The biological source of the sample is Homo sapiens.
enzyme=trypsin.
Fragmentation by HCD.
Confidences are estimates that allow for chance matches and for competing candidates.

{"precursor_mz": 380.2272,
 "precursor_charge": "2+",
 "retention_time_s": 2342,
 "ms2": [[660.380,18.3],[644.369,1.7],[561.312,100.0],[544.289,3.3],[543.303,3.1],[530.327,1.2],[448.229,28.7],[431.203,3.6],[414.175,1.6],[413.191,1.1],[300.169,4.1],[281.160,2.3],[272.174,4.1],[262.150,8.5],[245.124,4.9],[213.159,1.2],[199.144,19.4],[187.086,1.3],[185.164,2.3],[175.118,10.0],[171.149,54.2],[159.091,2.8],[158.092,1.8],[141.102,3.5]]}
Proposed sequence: VVLWSR
Probability correct: 0.99
Mods: none | Calculated monoisotopic mass: 758.4439 Da | Intensity explained: 96% | Bonds covered: 5 of 5 | Source protein: ER membrane protein complex subunit 1 (EMC1, Q8N766) | Observed mass: 758.440 Da | Residues the ladder does not order: none
Peak assignments:
158.092: y1-NH3
159.091: W immonium
171.149: a2
175.118: y1
185.164: internal VL-CO
199.144: b2
213.159: internal VL
245.124: y2-NH3
262.150: y2
272.174: internal LW-CO
281.160: y4^2
300.169: internal LW
431.203: y3-NH3
448.229: y3
543.303: y4-H2O
544.289: y4-NH3
561.312: y4
660.380: y5